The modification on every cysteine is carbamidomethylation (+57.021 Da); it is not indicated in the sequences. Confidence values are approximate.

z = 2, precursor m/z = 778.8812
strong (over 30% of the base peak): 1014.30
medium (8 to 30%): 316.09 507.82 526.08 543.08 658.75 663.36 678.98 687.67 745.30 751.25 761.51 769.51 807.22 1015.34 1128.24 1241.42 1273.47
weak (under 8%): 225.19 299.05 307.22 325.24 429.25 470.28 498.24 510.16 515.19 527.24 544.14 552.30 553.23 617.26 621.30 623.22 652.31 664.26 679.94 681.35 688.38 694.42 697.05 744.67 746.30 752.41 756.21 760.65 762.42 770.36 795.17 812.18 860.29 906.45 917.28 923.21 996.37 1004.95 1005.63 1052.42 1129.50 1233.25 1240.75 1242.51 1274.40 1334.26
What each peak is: y10 (1014.30), y10 iso1 (1015.34), y11 (1128.24), y12 (1241.42), b6-H2O (678.98), y7 (745.30), b4 (543.08), y10(2+) (507.82), b2 (316.09), b4-NH3 (526.08), precursor-H2O(2+) (769.51), y12 iso1 (1242.51), y6 (688.38), b6-H2O iso1 (679.94), y12(2+) (621.30), b11-NH3 (1233.25), b3 (429.25), b9-NH3 (923.21), y8 (860.29), y9 (917.28), y7 iso1 (746.30), b7 (812.18), y5 (617.26), b4-NH3 iso1 (527.24), y4 (470.28), b4 iso1 (544.14), b5-NH3 (623.22), b7-NH3 (795.17), y3 (307.22), a4 (515.19), b6 (697.05), y10-H2O (996.37)
Suggested sequence: WELNPGDGAFYGPK(+6.02)
ID confidence: confident, 99%
PTMs: a heavy SILAC label on K14
Theoretical neutral mass: 1555.7403 Da
Precursor error: +4.9 ppm
Order taken from the database: W1-E2, G12-K14

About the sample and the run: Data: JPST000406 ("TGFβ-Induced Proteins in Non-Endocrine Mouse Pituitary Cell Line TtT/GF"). The sample was obtained from Mus musculus. Conditions of this sample: strain: TtT/GF; material: cultured cells; silac mix: vehicle (light) and SB431542 TGFβ receptor I inhibitor (heavy); fraction: fraction 2. Enzymatic digestion was performed using trypsin. Data acquired on LTQ Orbitrap. Fragment m/z values are accurate only to about 0.5.